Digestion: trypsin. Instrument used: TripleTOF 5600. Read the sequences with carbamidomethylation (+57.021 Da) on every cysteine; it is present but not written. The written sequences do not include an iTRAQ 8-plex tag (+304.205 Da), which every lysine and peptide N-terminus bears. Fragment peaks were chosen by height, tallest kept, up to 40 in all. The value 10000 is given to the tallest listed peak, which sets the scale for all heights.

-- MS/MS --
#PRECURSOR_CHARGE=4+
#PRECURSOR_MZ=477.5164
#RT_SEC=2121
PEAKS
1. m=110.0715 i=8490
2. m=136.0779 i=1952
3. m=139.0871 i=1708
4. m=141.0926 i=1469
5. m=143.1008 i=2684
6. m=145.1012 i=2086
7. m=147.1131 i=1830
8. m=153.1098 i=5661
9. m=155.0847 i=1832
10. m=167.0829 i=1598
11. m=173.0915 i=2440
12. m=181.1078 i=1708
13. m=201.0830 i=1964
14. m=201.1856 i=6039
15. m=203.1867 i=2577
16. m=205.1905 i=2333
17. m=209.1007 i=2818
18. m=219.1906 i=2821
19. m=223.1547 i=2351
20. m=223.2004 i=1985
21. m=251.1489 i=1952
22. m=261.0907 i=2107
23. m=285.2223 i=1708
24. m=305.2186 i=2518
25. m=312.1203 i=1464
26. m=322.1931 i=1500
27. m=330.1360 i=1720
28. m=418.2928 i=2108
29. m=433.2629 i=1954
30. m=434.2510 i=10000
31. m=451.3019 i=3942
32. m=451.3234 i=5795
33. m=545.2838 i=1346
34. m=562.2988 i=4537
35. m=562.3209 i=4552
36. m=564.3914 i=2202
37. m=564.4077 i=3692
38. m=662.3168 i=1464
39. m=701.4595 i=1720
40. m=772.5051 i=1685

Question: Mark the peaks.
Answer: y1 +K (451.3234), y2 +L (564.4077), y3 +H (701.4595), y4 +A (772.5051), b1 +E (434.2510), b2 +Q (562.3209), b2-NH3 (545.2838), int IAH (322.1931), imm(H) (110.0715)

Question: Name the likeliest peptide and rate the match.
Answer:
1) EQMEAEIAHLK: 0.99

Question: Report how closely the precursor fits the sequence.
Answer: Referenced to the computed m/z of 477.5184, the error is -4.1 ppm.

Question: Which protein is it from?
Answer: Ribosome receptor lysine/proline rich domain-containing protein (KTN1, A0ABI7YP03), residues 413 to 423.